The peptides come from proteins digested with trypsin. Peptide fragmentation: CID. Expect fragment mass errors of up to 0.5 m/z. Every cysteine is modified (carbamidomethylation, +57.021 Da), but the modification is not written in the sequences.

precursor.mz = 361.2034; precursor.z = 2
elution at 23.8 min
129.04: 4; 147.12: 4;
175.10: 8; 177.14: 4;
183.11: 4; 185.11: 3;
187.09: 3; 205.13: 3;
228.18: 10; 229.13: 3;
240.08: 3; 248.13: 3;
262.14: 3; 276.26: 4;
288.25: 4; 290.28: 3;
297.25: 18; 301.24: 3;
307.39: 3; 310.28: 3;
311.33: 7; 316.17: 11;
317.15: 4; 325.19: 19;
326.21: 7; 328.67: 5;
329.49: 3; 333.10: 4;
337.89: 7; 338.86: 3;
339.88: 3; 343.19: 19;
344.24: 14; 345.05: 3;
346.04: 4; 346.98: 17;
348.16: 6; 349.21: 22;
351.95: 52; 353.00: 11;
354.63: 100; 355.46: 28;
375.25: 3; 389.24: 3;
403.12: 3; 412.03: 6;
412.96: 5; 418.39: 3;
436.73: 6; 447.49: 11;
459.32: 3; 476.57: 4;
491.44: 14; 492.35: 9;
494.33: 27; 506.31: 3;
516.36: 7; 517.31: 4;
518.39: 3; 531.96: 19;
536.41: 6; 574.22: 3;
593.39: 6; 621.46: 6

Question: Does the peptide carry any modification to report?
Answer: Nope.

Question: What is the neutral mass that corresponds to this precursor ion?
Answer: Applying (m/z − 1.00728) × 2 yields 720.392 Da.

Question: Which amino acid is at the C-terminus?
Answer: Arginine [R].

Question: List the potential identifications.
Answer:
#1 GAVFTAR, 0.95

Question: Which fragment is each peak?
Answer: 175.10 = y1, 346.98 = y3, 494.33 = y4, 593.39 = y5, 297.25 = y5++, 129.04 = b2, 228.18 = b3, 375.25 = b4, 351.95 = prec-H2O++

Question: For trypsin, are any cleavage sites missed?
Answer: No site was missed.

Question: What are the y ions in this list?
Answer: y1, y3, y4 and y5.

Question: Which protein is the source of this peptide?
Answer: Uncharacterized protein YnbB (ynbB, P94479), residues 297 to 303.